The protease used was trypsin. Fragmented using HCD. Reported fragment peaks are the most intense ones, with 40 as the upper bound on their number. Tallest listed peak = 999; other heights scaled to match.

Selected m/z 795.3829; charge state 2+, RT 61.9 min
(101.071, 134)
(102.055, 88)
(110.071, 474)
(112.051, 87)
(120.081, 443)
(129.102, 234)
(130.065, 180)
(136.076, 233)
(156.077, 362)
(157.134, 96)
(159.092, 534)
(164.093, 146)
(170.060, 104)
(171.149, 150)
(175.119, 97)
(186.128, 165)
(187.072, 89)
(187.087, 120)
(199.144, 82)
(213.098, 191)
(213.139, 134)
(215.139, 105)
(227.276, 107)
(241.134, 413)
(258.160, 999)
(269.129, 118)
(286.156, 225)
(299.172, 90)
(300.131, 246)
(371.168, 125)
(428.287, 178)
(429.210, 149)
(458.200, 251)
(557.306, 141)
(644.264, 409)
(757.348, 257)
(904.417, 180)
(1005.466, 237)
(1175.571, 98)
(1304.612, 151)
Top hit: WVEGLTFLGESASGH
Reliability: 99%
Modified residues: none | Chemical formula: C72H104N18O23 | Monoisotopic mass: 1588.7522 Da | Precursor mass error: -0.6 ppm | Cleavages seen: 11 of 14 | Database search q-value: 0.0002 | Precursor neutral mass: 1588.751 Da | Termini: one end was not made by the enzyme | Order not fixed by the main ion series: W1-V2, G4-L5, G9-E10
Matched peaks: 156.077 -> y1+, 213.098 -> y2+, 300.131 -> y3+, 371.168 -> y4+, 458.200 -> y5+, 644.264 -> y7+, 757.348 -> y8+, 904.417 -> y9+, 1005.466 -> y10+, 1175.571 -> y12+, 1304.612 -> y13+, 286.156 -> b2+, 258.160 -> a2+, 187.072 -> internal EG, 215.139 -> internal LT, 102.055 -> Imm-E, 110.071 -> Imm-H, 120.081 -> Imm-F, 159.092 -> Imm-W